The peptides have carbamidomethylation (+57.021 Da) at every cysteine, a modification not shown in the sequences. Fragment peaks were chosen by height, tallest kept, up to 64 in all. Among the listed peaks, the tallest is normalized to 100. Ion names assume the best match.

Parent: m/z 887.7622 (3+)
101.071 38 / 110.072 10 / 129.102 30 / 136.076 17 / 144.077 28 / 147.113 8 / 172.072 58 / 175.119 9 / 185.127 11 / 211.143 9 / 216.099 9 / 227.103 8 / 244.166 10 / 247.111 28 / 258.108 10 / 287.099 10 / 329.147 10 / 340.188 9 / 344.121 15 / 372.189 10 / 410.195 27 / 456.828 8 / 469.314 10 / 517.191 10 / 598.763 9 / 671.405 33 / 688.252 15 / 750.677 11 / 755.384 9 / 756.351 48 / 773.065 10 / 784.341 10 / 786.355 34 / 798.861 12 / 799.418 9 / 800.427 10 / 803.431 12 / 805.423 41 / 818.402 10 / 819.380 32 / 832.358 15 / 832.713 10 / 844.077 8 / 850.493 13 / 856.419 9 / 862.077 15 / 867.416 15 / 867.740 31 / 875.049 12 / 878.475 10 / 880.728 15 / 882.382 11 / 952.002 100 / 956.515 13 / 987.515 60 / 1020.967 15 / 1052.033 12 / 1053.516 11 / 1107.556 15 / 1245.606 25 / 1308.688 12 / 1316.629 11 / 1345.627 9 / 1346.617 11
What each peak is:
952.002 → y17^2
987.515 → y18^2
172.072 → b1
101.071 → imm. Q
129.102 → y1-H2O
144.077 → a1
1245.606 → y23^2
1107.556 → y20-NH3^2
688.252 → b6
344.121 → b3
850.493 → y7
1052.033 → y19^2
803.431 → y14^2
1308.688 → y11
287.099 → b2
329.147 → internal-QEA
244.166 → y2
110.072 → imm. H
469.314 → y4
340.188 → internal-LEP
147.113 → y1
Putative IDs:
- (carb)-QDGSQEAPEAPLSSELEPFHPKPK - 0.99
Modifications: carbamylation on the N-terminus | Elemental formula: C116H177N31O41 | Calculated mass: 2660.2718 Da | Backbone bonds with an ion: 12 of 23 | Source protein: Mediator of DNA damage checkpoint protein 1 (MDC1, Q14676) | Measured neutral mass: 2660.265 Da | Stretches of unproven order: S4-Q5, P8-A10, P11-S13, S14-E17, P18-H20, P21-K22

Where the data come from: The analysed material came from Homo sapiens. Experimental condition: material: cells; strain: 143B.TK- and its rho0 derivative (mixed); method: SILAC labelling, Q Exactive; silac mix: rho0 cells versus parental 143B.TK- cells. The peptides result from digestion with trypsin. Tandem mass spectra were obtained by HCD.